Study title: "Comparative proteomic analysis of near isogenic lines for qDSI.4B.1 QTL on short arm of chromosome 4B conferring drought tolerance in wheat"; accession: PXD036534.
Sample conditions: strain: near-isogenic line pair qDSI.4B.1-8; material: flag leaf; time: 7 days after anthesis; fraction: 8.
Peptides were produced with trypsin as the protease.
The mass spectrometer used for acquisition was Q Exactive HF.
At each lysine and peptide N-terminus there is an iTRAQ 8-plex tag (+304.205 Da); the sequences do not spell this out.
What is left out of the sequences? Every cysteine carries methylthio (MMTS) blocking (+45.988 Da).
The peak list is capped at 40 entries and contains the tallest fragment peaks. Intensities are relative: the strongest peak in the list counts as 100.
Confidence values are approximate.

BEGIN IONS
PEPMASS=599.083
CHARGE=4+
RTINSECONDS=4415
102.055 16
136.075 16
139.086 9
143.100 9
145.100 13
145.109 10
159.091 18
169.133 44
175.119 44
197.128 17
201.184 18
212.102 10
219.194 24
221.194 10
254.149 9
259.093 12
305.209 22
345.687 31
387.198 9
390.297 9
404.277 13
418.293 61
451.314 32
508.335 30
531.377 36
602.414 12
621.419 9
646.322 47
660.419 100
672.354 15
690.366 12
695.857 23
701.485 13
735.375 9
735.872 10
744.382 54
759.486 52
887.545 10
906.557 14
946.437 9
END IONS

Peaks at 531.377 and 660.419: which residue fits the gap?
Difference 129.042, in line with glutamate (E) (residue mass 129.043).

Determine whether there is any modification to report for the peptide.
The answer is no.

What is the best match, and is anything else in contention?
IIEVFPVGTAVTGDFRPDR (0.99)

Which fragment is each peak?
imm(E) = 102.06 | int PV-CO = 169.13 | y_1 = 175.12 | int PV = 197.13 | int PVG = 254.15 | y_5++ = 345.69 | y_3 = 387.20 | a_1 = 390.30 | b_1 = 418.29 | b_2 = 531.38 | y_12++ = 646.32 | b_3 = 660.42 | y_5-H2O = 672.35 | y_5 = 690.37 | y_13++ = 695.86 | y_14-H2O++ = 735.38 | y_14-NH3++ = 735.87 | y_14++ = 744.38 | b_4 = 759.49 | b_5 = 906.56 | y_8-NH3 = 946.44

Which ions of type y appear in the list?
y1, y3, y5, y12, y13 and y14.

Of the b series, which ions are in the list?
b1, b2, b3, b4 and b5.